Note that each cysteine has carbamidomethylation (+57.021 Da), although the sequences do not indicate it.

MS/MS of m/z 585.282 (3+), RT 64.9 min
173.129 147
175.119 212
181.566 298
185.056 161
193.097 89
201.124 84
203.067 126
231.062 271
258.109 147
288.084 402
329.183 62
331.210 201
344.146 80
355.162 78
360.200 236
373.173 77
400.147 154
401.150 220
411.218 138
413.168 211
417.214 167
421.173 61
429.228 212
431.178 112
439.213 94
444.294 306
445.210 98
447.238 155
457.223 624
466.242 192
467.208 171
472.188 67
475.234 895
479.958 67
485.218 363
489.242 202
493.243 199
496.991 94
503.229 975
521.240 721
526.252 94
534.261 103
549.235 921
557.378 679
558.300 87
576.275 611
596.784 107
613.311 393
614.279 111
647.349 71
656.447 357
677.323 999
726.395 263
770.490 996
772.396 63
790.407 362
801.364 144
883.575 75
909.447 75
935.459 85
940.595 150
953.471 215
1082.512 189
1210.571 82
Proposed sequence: DDISIQEYLTSEANR
Reliability: 0.99
Lower-ranked matches: none close
Intensity explained: 28%; Bonds covered: 12 of 14; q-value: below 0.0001; Neutral mass: 1752.824 Da; Order not fixed by the main ion series: A13-N14
Assignments:
y1	175.119
y3	360.200
y4	489.242
y5	576.275
y6	677.323
y7	790.407
y8	953.471
y9	1082.512
y10	1210.571
b2	231.062
b3	344.146
b4	431.178
b7	801.364
y7-H2O	772.396
y8-H2O	935.459
y10-H2O²⁺	596.784
b4-H2O	413.168
b5-H2O	526.252
a2	203.067
internal SIQ	329.183
internal QEY	421.173
internal IQEY	534.261

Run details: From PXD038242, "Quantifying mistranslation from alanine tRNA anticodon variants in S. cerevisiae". The material is from Saccharomyces cerevisiae. Sample conditions: material: cells; medium: medium lacking leucine and uracil. The digesting enzyme was trypsin. Instrument and fragmentation method: Orbitrap Eclipse, HCD.